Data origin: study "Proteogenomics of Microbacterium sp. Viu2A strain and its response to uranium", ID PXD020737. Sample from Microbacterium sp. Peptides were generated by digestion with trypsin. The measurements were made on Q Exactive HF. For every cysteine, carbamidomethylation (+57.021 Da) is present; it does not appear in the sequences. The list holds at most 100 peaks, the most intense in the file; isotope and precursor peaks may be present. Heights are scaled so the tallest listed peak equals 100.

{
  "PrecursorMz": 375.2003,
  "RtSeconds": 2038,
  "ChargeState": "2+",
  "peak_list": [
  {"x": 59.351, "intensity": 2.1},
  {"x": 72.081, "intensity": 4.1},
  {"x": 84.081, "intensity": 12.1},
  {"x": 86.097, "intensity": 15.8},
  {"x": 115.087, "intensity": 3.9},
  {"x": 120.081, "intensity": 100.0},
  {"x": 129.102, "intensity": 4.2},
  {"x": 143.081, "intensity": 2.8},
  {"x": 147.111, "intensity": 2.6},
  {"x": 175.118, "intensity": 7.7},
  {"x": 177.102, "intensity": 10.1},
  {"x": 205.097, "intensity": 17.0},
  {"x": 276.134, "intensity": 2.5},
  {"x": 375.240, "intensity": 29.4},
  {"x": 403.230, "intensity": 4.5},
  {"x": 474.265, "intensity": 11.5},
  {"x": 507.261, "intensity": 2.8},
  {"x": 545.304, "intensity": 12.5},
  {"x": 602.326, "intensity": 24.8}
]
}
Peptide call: FGAALRD 0.80
Labelled peaks:
403.230,y3
474.265,y4
545.304,y5
602.326,y6
205.097,b2
276.134,b3
177.102,a2
115.087,internal-AA-28
143.081,internal-AA
86.097,L/I immonium
120.081,F immonium